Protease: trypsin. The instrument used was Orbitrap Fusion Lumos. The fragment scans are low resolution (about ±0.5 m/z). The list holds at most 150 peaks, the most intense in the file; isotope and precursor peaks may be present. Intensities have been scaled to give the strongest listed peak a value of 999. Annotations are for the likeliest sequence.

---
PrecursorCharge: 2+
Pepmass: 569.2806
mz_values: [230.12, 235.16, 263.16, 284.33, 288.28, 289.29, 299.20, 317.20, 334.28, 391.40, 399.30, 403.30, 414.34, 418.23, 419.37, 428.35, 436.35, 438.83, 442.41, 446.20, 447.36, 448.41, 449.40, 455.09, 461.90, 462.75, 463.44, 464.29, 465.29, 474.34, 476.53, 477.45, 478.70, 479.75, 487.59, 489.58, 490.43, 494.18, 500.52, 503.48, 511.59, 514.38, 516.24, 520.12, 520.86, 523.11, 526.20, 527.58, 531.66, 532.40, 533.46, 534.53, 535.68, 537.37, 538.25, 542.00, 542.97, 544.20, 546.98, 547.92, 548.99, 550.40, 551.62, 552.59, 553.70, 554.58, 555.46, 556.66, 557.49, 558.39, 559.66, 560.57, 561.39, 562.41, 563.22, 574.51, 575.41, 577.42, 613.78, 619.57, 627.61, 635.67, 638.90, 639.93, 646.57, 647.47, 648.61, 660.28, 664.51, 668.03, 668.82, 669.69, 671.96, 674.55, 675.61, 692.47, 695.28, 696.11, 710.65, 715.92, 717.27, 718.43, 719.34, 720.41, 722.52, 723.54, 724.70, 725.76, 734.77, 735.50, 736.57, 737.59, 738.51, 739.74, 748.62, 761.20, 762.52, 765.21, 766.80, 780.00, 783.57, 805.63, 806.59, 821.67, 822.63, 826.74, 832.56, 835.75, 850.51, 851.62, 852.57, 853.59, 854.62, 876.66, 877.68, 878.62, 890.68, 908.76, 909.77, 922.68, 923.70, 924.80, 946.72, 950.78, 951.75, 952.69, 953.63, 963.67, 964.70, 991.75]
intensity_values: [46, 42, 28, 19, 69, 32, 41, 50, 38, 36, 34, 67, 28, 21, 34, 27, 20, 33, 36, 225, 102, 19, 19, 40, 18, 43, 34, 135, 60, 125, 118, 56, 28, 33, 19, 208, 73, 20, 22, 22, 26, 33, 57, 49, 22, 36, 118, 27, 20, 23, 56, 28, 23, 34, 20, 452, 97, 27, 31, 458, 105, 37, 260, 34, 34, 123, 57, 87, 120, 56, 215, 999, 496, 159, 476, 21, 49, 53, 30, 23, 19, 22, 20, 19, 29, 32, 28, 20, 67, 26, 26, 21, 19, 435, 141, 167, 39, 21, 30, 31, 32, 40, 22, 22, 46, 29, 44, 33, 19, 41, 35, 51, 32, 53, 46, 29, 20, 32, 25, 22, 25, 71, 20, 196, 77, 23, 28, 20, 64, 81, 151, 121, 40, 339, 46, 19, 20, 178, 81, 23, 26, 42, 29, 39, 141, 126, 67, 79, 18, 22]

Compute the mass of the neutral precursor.
First m/z − 1.00728, then × 2: 1136.547 Da.

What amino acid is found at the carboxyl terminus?
Arginine, symbol R.

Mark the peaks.
parent-H2O++ at 560.57; y5 at 561.39; y6 at 674.55; b4-H2O at 446.20; y7 at 821.67; y5 isotope at 562.41; y6 isotope at 675.61; b4 at 464.29; y4 at 474.34; y7 isotope at 822.63; y2 at 288.28; y3 at 403.30; b6 at 664.51; b8 at 850.51; b5 at 577.42; b3 at 317.20; b2 at 230.12; b7 at 735.50; b3-H2O at 299.20; b7-NH3 at 718.43; b7-NH3 isotope at 719.34

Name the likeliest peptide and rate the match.
DNSFLSADIR
Match probability: 99%

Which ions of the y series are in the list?
y2, y3, y4, y5, y6 and y7.

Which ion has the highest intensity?
At m/z 560.57 the ion is parent-H2O++, which denotes the whole peptide after loss of water.